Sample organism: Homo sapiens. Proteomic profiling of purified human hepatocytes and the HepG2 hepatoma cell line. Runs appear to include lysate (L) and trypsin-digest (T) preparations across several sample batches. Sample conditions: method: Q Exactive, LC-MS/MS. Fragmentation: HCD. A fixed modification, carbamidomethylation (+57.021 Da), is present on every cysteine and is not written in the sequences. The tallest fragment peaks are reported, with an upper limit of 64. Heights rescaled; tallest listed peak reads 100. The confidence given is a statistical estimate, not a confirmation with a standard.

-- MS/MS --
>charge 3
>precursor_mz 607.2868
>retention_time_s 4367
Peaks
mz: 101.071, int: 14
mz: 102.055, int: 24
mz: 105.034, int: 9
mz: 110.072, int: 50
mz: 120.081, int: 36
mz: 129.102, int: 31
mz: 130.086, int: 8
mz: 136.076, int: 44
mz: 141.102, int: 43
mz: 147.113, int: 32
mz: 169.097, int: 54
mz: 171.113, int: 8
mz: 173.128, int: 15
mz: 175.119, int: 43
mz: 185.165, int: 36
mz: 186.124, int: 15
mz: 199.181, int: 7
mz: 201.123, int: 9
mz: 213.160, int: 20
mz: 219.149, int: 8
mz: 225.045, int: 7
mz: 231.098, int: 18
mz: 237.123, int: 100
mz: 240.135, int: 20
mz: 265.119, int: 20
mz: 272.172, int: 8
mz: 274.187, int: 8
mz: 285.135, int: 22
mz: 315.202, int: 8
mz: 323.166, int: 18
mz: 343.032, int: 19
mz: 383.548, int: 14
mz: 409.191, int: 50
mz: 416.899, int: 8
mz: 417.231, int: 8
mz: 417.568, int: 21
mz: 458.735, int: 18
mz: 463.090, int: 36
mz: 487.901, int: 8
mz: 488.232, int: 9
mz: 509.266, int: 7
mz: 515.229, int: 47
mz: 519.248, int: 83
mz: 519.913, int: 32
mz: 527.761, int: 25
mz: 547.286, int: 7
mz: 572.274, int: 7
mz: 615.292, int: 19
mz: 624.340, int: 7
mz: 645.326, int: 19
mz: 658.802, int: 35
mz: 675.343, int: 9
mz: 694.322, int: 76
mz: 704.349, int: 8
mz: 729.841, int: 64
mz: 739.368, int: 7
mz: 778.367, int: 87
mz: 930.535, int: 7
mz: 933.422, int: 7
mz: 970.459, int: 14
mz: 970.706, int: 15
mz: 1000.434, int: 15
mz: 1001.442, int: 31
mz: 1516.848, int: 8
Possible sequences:
* TYPAASSLPN(deam)GDCGRPR (confidence 99%)
Modified residues: deamidation on N10
Elemental formula: C75H118N24O27S
Calculated monoisotopic mass: 1818.8319 Da
Share of listed intensity explained: 55%
Backbone bonds with an ion: 10 of 16
Protein: Adenylosuccinate synthetase isozyme 2 (ADSS2, P30520)
Measured neutral mass: 1818.839 Da
Matched peaks: a2 237.12, y15++ 778.37, y15+++ 519.25, y13++ 694.32, y14++ 729.84, int(PA) 169.10, y7++ 409.19, y9++ 515.23, Y immonium 136.08, int(PA-CO) 141.10, y1 175.12, y12++ 658.80, b2 265.12, int(PAA) 240.14, y5 645.33, y11++ 615.29, y5++ 323.17, int(SL-CO) 173.13, int(SL) 201.12, y2 272.17